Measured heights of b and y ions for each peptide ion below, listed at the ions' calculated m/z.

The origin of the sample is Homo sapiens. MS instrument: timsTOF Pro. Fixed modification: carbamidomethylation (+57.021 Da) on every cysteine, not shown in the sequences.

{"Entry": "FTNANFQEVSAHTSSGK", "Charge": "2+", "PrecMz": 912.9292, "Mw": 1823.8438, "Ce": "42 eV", "mz": [249.123, 291.166, 363.166, 378.198, 434.203, 479.246, 548.246, 616.305, 687.342, 695.315, 774.374, 823.373, 873.442, 952.416, 1002.485, 1051.484, 1130.544, 1209.553, 1277.612, 1391.655, 1462.692], "relInt": [62, 39, 60, 42, 47, 77, 59, 50, 51, 100, 94, 21, 10, 23, 42, 40, 89, 9, 30, 8, 30], "label": ["b2", "y3", "b3", "y4", "b4", "y5", "b5", "y6", "y7", "b6", "y8", "b7", "y9", "b8", "y10", "b9", "y11", "b11", "y12", "y13", "y14"]}

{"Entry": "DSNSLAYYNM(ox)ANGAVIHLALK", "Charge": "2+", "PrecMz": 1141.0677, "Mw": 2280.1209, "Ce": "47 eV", "mz": [317.109, 331.234, 404.141, 444.318, 517.225, 581.377, 588.262, 751.326, 1106.668, 1700.758], "relInt": [67, 67, 63, 80, 45, 100, 53, 45, 34, 59], "label": ["b3", "y3", "b4", "y4", "b5", "y5", "b6", "b7", "y11", "b16"]}

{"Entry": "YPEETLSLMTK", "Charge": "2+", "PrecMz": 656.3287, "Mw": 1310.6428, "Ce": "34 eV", "mz": [248.160, 261.123, 379.201, 390.166, 492.285, 519.209, 579.317, 620.256, 692.401, 733.340, 793.449, 820.372, 922.491, 933.456, 1051.534, 1148.587], "relInt": [31, 26, 52, 61, 43, 56, 100, 33, 53, 32, 58, 16, 66, 18, 37, 54], "label": ["y2", "b2", "y3", "b3", "y4", "b4", "y5", "b5", "y6", "b6", "y7", "b7", "y8", "b8", "y9", "y10"]}

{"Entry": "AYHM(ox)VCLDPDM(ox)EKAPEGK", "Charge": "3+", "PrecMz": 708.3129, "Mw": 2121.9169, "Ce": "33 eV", "mz": [372.167, 389.654, 430.230, 453.223, 501.267, 503.710, 519.202, 559.263, 616.777, 618.270, 629.362, 753.334, 758.404, 778.301, 847.355, 876.386, 891.385, 905.440, 944.916, 960.402, 1006.412, 1020.467, 1103.465, 1117.519, 1218.492, 1232.546, 1345.630], "relInt": [13, 25, 45, 35, 30, 30, 42, 100, 34, 22, 15, 33, 27, 18, 12, 31, 14, 9, 12, 23, 10, 25, 18, 11, 16, 20, 10], "label": ["b3", "b6++", "y4", "y8++", "y5", "b8++", "b4", "y10++", "y11++", "b5", "y6", "y13++", "y7", "b6", "b14++", "y15++", "b7", "y8", "y16++", "b16++", "b8", "y9", "b9", "y10", "b10", "y11", "y12"]}

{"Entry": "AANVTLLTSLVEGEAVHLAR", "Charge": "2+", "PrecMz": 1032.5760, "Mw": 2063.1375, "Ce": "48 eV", "mz": [246.156, 257.124, 356.193, 359.240, 457.241, 496.299, 570.325, 595.367, 666.405, 683.409, 784.456, 795.447, 852.469, 871.488, 981.511, 984.572, 1080.580, 1083.641, 1193.664, 1212.683, 1280.696, 1381.743, 1494.828, 1607.911], "relInt": [37, 76, 41, 44, 43, 44, 100, 37, 77, 34, 24, 33, 53, 35, 51, 14, 44, 37, 6, 6, 19, 18, 37, 21], "label": ["y2", "b3", "b4", "y3", "b5", "y4", "b6", "y5", "y6", "b7", "b8", "y7", "y8", "b9", "y9", "b10", "y10", "b11", "y11", "b12", "y12", "y13", "y14", "y15"]}

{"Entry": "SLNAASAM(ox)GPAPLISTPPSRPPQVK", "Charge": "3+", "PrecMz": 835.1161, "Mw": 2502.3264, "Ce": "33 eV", "mz": [315.166, 386.203, 457.241, 503.296, 544.273, 553.819, 568.345, 597.336, 615.310, 758.946, 762.345, 811.478, 819.367, 842.991, 871.502, 945.019, 980.538, 1005.584, 1024.054, 1059.572, 1095.091, 1152.112, 1197.593], "relInt": [64, 56, 100, 71, 73, 64, 32, 51, 23, 80, 38, 10, 43, 88, 95, 43, 50, 31, 16, 70, 78, 50, 58], "label": ["b3", "b4", "b5", "y9++", "b6", "y10++", "y5", "y11++", "b7", "y14++", "b8", "y7", "b9", "y16++", "y17++", "y18++", "y19++", "y9", "y20++", "y21++", "y22++", "y23++", "b13"]}

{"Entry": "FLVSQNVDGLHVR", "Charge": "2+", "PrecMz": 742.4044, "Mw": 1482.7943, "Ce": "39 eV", "mz": [261.160, 274.187, 360.228, 411.246, 447.260, 524.330, 575.319, 581.352, 689.362, 696.379, 788.430, 795.447, 909.490, 1037.549, 1124.581, 1210.621, 1223.649], "relInt": [73, 28, 40, 23, 34, 33, 28, 92, 20, 44, 18, 55, 100, 42, 19, 22, 41], "label": ["b2", "y2", "b3", "y3", "b4", "y4", "b5", "y5", "b6", "y6", "b7", "y7", "y8", "y9", "y10", "b11", "y11"]}